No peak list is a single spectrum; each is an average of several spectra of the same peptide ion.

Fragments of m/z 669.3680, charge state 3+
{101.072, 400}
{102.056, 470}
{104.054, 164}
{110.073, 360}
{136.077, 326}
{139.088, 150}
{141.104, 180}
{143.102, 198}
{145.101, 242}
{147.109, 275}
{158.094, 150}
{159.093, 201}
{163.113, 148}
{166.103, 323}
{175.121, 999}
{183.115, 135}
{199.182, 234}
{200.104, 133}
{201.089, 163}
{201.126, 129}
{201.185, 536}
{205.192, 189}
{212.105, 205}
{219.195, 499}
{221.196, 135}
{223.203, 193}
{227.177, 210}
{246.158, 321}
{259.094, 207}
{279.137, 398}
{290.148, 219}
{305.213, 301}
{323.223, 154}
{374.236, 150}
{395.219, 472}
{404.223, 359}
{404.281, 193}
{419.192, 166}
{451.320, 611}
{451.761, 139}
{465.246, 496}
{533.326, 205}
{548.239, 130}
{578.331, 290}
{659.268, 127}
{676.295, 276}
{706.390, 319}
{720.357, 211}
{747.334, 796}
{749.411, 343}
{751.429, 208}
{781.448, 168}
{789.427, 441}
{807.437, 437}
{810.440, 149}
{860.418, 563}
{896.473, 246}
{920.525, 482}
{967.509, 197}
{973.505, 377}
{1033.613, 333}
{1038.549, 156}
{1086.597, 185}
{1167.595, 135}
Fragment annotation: 175.121 (y1); 290.148 (y2); 419.192 (y3); 548.239 (y4); 676.295 (y5); 747.334 (y6); 860.418 (y7); 973.505 (y8); 1086.597 (y9); 465.246 (b1); 578.331 (b2); 706.390 (b3); 807.437 (b4); 920.525 (b5); 1033.613 (b6); 158.094 (y1-NH3); 659.268 (y5-NH3); 789.427 (b4-H2O); 101.072 (Imm-Q); 102.056 (Imm-E); 305.213 (intact tag)
First choice: (itraq8)-C(cam)LQTLLLLAQEEDR
Posterior probability: 99%
Chemical formula: C79[13C]7H148N23[15N]O28S | Matched intensity: 43% | From protein: Ribosomal protein S12 methylthiotransferase accessory factor YcaO (ycaO, P75838) | Residues whose order the peaks leave open: none

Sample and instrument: The sample derives from Escherichia coli. Which fragmentation method? HCD.